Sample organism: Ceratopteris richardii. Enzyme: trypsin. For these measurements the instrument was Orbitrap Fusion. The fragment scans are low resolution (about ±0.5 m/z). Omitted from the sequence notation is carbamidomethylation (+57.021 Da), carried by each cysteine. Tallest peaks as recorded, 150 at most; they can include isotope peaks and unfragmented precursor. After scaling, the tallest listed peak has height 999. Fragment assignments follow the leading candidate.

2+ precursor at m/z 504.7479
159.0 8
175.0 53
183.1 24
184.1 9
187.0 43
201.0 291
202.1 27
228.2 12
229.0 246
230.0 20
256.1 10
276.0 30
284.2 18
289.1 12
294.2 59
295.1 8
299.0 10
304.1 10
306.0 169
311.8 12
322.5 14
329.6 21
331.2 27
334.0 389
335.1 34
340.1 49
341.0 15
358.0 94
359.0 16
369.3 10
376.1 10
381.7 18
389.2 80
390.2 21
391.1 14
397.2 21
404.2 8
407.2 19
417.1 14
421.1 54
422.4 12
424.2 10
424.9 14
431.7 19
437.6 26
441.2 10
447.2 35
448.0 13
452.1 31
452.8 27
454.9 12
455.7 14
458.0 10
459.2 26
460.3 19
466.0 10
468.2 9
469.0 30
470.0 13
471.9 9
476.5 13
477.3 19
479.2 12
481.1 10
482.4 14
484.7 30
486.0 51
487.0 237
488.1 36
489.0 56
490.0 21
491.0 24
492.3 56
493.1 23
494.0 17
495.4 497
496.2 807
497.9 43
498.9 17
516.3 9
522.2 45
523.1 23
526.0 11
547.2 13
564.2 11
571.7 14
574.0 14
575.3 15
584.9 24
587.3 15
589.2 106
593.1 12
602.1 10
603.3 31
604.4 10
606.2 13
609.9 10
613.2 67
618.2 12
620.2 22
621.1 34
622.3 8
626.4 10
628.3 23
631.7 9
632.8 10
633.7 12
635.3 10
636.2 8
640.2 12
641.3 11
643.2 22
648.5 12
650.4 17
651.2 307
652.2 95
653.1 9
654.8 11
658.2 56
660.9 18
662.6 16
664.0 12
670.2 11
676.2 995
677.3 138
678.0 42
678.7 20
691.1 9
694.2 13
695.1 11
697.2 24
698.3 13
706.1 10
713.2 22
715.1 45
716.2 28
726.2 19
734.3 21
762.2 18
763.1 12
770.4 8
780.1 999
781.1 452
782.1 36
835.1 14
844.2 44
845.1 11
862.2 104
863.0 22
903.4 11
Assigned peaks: 294.2 -> y2 +FK; 522.2 -> y4 +DL; 651.2 -> y5 +E; 780.1 -> y6 +E; 229.0 -> b2 +DL; 358.0 -> b3 +E; 487.0 -> b4 +E; 715.1 -> b6 +DL; 862.2 -> b7 +F; 276.0 -> y2-18; 389.2 -> y3-18; 340.1 -> b3-18; 469.0 -> b4-18; 697.2 -> b6-18; 844.2 -> b7-18; 201.0 -> a2; 495.4 -> p-18(2+); 359.0 -> b3 iso1; 390.2 -> y3-18 iso1; 488.1 -> b4 iso1; 652.2 -> y5 iso1; 698.3 -> b6-18 iso1; 781.1 -> y6 iso1; 845.1 -> b7-18 iso1; 863.0 -> b7 iso1
Best match: DLEEDLFK (very strong)
Modified residues: none | Molecular formula: C45H69N9O17 | Precursor mass error: +0.1 ppm | Protein: oligopeptidase A (KP509_12G069900, A0A8T2TK49) | Position in protein: 148-155 | Protein's organism: Ceratopteris richardii | Order not shown by the fragments: D1-L2, D5-L6